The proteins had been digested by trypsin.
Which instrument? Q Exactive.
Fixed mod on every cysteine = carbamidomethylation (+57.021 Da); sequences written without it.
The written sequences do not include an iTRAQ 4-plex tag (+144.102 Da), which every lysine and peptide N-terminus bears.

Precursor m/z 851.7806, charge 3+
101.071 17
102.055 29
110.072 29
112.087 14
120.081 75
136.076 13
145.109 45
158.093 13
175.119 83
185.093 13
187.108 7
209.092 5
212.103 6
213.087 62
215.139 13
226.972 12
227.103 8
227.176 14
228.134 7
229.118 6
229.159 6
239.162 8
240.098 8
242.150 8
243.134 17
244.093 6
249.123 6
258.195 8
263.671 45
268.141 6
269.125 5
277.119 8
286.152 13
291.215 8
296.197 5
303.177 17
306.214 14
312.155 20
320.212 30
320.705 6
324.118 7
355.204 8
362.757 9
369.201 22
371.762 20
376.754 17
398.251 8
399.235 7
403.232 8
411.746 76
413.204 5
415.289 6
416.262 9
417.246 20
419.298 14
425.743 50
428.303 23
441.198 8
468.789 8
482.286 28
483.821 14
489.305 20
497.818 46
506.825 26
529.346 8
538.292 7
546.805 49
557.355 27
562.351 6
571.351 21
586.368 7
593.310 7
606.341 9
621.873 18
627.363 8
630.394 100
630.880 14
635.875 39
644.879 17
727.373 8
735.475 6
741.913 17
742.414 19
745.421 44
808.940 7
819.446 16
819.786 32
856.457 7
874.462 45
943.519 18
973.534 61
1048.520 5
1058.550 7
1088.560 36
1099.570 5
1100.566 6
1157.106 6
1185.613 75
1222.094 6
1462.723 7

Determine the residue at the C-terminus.
R, arginine.

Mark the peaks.
101.071,Imm-Q
102.055,Imm-E
112.087,Imm-R-NH3
120.081,Imm-F
145.109,intact tag
158.093,y1-NH3
175.119,y1
185.093,internal-PD-CO
209.092,internal-EP-H2O
213.087,internal-PD
215.139,internal-TL
227.103,internal-EP
227.176,internal-LL
229.118,internal-VE
229.159,b2++
242.150,internal-LQ
243.134,internal-LE
249.123,internal-EF-CO
263.671,b3-H3PO4++
277.119,internal-EF
286.152,y2-NH3
303.177,y2
312.155,internal-PDV
320.212,b4-H3PO4++
369.201,b4++
376.754,b5-H3PO4++
398.251,y3-H2O
399.235,y3-NH3
416.262,y3
425.743,b5++
441.198,internal-EPDV
482.286,b6++
497.818,b7-H3PO4++
529.346,y4
538.292,b7-NH3++
546.805,b7++
571.351,b8-H3PO4++
593.310,y10++
630.394,y5
635.875,b9-H3PO4++
741.913,b11-H3PO4++
742.414,b11-H3PO4++ M+1
745.421,y6
856.457,y7-H2O
874.462,y7
973.534,y8
1088.560,y9
1185.613,y10

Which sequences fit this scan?
RRS[+79.9663]LLLEFEPDVEDTLLQR
Confidence: 99%